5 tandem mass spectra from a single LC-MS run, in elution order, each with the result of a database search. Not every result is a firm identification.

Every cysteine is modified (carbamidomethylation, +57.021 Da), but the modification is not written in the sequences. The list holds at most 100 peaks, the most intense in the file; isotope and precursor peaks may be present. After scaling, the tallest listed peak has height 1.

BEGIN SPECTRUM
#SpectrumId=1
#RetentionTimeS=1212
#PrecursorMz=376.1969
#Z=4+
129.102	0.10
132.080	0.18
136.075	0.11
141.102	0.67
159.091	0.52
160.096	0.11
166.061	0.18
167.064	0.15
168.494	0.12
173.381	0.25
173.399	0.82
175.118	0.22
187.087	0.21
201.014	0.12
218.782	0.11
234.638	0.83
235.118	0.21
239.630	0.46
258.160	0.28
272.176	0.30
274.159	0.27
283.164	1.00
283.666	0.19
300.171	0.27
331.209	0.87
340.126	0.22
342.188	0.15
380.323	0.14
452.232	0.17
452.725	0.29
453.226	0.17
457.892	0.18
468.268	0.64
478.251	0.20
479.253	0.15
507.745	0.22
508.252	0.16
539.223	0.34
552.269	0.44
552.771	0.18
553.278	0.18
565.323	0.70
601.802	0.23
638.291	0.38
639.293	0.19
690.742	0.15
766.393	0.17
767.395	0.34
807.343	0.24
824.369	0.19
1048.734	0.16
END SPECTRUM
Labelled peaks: 175.118 is y1; 331.209 is y3; 468.268 is y4; 234.638 is y4++; 565.323 is y5; 283.164 is y5++; 766.393 is y7; 452.232 is y8++; 552.269 is y10++; 601.802 is y11++; 300.171 is b2; 507.745 is y9-H2O++; 272.176 is a2; 235.118 is int. PH; 159.091 is W immonium; 160.096 is W immonium M+1; 283.666 is y5++ M+1; 508.252 is y9-H2O++ M+1; 552.771 is y10++ M+1
Best hit: LWVAQ(deam)HSNPHGVR (90%)
PTMs: deamidation on Q5; Theoretical neutral mass: 1500.7586 Da

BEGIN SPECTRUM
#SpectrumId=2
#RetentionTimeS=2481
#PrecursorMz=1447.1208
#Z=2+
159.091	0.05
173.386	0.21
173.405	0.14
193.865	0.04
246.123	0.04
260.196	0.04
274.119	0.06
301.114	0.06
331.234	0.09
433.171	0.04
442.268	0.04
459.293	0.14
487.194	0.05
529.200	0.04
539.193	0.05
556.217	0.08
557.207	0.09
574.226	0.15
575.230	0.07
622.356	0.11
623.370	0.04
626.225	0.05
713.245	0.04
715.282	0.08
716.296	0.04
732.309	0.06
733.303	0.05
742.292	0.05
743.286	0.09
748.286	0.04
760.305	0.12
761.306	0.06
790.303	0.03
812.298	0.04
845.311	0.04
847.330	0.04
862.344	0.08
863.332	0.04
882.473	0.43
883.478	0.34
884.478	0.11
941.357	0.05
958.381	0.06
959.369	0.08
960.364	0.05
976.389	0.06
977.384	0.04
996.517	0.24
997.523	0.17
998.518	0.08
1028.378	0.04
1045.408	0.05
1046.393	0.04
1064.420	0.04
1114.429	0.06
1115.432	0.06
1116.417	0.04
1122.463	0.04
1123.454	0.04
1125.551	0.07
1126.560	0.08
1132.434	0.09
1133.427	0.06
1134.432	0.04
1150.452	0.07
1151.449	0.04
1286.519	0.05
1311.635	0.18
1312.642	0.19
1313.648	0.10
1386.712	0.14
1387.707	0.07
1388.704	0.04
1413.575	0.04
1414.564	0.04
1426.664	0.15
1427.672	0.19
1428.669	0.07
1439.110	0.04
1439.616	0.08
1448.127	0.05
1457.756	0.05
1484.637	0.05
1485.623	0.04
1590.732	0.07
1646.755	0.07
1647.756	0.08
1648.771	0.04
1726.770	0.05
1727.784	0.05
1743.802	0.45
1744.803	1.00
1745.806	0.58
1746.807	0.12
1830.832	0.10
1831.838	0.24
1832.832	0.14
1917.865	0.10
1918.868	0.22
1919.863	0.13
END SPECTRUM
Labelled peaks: 260.196 is y2; 331.234 is y3; 459.293 is y4; 622.356 is y5; 882.473 is y7; 996.517 is y8; 1125.551 is y9; 1311.635 is y10; 1426.664 is y11; 1646.755 is y13; 1743.802 is y14; 1830.832 is y15; 1917.865 is y16; 274.119 is b2; 574.226 is b5; 760.305 is b6; 847.330 is b7; 976.389 is b8; 1150.452 is b10; 442.268 is y4-NH3; 1726.770 is y14-NH3; 556.217 is b5-H2O; 742.292 is b6-H2O; 743.286 is b6-NH3; 1045.408 is b9-H2O; 1046.393 is b9-NH3; 1132.434 is b10-H2O; 1286.519 is b12-H2O; 246.123 is a2; 732.309 is a6; 301.114 is int. GNQ(deam); 433.171 is int. PGYD; 487.194 is int. WGNQ(deam); 159.091 is W immonium; 575.230 is b5 M+1; 761.306 is b6 M+1; 883.478 is y7 M+1; 884.478 is y7 M+2; 977.384 is b8 M+1; 997.523 is y8 M+1; 998.518 is y8 M+2; 1126.560 is y9 M+1; 1151.449 is b10 M+1; 1312.642 is y10 M+1; 1313.648 is y10 M+2; 1427.672 is y11 M+1; 1428.669 is y11 M+2; 1647.756 is y13 M+1; 1648.771 is y13 M+2; 1727.784 is y14-NH3 M+1; 1918.868 is y16 M+1; 1919.863 is y16 M+2
Best hit: SWGNQ(deam)WSESSPGYDWENPYYQALK (95%); SWGN(deam)QWSESSPGYDWENPYYQALK (5%)
PTMs: deamidation on Q5; Theoretical neutral mass: 2892.2304 Da; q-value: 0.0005

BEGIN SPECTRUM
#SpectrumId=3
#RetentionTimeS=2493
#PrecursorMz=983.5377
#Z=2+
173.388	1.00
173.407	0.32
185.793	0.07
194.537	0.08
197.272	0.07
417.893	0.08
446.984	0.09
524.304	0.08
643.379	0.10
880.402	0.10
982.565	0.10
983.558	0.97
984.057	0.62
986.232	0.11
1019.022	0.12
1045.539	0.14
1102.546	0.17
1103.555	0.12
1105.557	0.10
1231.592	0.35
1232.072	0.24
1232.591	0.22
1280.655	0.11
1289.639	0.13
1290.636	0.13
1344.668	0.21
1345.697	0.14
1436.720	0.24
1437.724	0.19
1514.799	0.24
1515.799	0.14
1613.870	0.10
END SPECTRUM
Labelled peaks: 1045.539 is y9; 1102.546 is y10; 1231.592 is y11; 1344.668 is y12; 1514.799 is y14; 1613.870 is y15; 1103.555 is y10 M+1; 1232.591 is y11 M+1; 1515.799 is y14 M+1
Best hit: GPVVVGIIEGPAQ(deam)VVEM(ox)VR (75%)

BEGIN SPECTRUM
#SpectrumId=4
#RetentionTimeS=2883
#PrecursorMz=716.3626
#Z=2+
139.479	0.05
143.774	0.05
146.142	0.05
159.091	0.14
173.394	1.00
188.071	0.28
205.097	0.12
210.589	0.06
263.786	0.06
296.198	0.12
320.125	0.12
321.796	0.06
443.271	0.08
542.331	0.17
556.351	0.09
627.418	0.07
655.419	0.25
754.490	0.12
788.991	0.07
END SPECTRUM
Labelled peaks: 205.097 is y1; 320.125 is y2; 556.351 is b5; 655.419 is b6; 754.490 is b7; 296.198 is int. PVV; 542.331 is int. PVVFV; 159.091 is W immonium
Best hit: LPVVFVVEDNDW (90%)
PTMs: none; Theoretical neutral mass: 1430.7082 Da; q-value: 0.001; Cleavage: one end was not made by the enzyme

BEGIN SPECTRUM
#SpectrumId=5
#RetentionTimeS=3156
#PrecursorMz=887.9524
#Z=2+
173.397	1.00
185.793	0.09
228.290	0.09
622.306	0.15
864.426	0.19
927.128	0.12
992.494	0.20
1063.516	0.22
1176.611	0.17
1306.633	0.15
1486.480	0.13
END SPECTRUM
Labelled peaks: 622.306 is y5; 864.426 is y7; 992.494 is y8; 1063.516 is y9; 1176.611 is y10
Best hit: N(deam)LLQELAQLEGEFNR (75%); NLLQ(deam)ELAQLEGEFNR (10%)

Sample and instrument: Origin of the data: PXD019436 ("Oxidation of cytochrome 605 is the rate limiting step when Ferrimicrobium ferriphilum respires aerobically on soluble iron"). In terms of species, the sample is from Ferrimicrobium acidiphilum DSM 19497. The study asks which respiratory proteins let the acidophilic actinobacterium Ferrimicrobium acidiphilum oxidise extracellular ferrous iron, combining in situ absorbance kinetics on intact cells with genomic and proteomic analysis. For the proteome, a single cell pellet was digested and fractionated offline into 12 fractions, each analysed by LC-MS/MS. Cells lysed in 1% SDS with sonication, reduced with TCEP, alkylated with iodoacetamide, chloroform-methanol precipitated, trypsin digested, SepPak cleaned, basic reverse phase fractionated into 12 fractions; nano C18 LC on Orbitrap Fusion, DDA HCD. Sample conditions: run type: fraction series; strain: DSM 19497; material: cells; fraction: basic reverse phase fraction 10. The proteins had been digested by trypsin. The spectra come from Orbitrap Fusion, and fragmentation was by HCD.